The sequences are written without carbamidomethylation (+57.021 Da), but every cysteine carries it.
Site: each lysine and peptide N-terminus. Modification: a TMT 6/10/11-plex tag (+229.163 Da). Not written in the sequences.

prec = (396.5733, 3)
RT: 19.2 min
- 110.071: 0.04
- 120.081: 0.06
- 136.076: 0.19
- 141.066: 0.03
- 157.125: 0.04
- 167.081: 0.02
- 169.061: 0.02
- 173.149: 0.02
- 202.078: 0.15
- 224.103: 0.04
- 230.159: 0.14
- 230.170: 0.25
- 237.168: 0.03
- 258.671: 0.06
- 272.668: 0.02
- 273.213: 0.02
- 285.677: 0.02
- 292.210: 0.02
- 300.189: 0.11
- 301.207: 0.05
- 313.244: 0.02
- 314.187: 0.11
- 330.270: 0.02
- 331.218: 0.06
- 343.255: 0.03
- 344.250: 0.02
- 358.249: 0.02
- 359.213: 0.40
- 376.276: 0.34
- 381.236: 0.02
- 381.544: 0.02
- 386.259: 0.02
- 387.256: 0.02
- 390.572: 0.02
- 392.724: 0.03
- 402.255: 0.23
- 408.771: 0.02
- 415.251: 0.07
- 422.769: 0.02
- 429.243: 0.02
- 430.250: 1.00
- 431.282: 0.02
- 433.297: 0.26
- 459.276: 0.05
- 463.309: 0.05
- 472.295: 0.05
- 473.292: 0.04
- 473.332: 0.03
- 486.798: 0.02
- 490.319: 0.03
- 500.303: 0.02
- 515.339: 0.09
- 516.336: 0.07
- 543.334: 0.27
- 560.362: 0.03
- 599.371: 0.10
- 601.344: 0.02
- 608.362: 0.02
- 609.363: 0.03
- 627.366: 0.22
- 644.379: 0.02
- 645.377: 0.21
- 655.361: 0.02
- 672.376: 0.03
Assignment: EALET[Dehydrated]GK
Match probability: 90%
Also possible: none
Calculated monoisotopic mass: 1186.6963 Da
Mass error: +1.5 ppm
Matched intensity: 68%
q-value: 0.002
Peaks accounted for: 141.066 is internal-T[Dehydrated]G, 230.170 is tag ion, 258.671 is y3++, 314.187 is y4-H2O++, 331.218 is a1, 359.213 is b1, 376.276 is y1, 390.572 is p-H2O+++, 402.255 is a2, 415.251 is y6++, 430.250 is b2, 433.297 is y2, 515.339 is a3, 516.336 is y3, 543.334 is b3, 627.366 is y4-H2O, 644.379 is a4, 645.377 is y4, 672.376 is b4

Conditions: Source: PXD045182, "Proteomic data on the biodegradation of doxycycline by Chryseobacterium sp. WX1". Sample species: Chryseobacterium sp. P567. Conditions of this sample: strain: WX1; material: cells; time: 24 h; medium: doxycycline degradation medium. Cleavage enzyme: trypsin. For these measurements the instrument was Orbitrap Exploris 480 and fragmentation was done by HCD.